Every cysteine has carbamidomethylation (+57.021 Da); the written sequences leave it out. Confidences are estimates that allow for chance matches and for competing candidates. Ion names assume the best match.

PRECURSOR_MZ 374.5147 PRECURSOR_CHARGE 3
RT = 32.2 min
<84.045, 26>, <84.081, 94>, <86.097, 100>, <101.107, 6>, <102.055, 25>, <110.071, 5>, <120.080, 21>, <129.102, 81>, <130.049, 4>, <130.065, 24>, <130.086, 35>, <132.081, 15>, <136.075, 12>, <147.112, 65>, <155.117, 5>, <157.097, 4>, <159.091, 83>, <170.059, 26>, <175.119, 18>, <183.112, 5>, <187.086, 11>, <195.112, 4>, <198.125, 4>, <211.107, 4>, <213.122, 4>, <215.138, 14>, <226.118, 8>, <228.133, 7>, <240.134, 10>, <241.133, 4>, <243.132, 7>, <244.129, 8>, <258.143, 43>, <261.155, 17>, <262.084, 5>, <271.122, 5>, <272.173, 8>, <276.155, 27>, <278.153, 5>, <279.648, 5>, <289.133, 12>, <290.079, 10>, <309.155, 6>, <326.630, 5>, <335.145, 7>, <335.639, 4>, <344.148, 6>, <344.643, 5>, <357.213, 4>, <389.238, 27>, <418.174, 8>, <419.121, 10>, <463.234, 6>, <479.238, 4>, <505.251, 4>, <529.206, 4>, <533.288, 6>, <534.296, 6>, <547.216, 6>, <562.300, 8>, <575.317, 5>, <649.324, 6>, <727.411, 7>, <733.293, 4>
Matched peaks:
147.112	y1 +K
276.155	y2 +E
389.238	y3 +I
575.317	y4 +W
289.133	b2 +KC
418.174	b3 +E
547.216	b4 +E
733.293	b5 +W
129.102	y1-H2O
130.086	y1-NH3
258.143	y2-H2O
279.648	y4-NH3^2+
271.122	b2-H2O
529.206	b4-H2O
101.107	a1
215.138	internal IE-CO
243.132	internal IE
262.084	internal CE-CO
290.079	internal CE
419.121	internal CEE
84.045	imm(E-H2O)
84.081	imm(K-NH3)
86.097	imm(L/I)
102.055	imm(E)
159.091	imm(W)
Call: KCEEWIEK [0.99]
PTMs: only the fixed ones
Molecular formula: C49H76N12O16S
Calculated monoisotopic mass: 1120.5223 Da
Backbone bonds with an ion: 6 of 7

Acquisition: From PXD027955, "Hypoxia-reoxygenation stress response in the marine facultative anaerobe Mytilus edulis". In terms of species, the sample is from Mytilus edulis. Experimental condition: material: digestive gland mitochondria; extract: phosphoprotein enrichment; treatment: normoxic control. The proteins underwent trypsin digestion. Spectra from Q Exactive.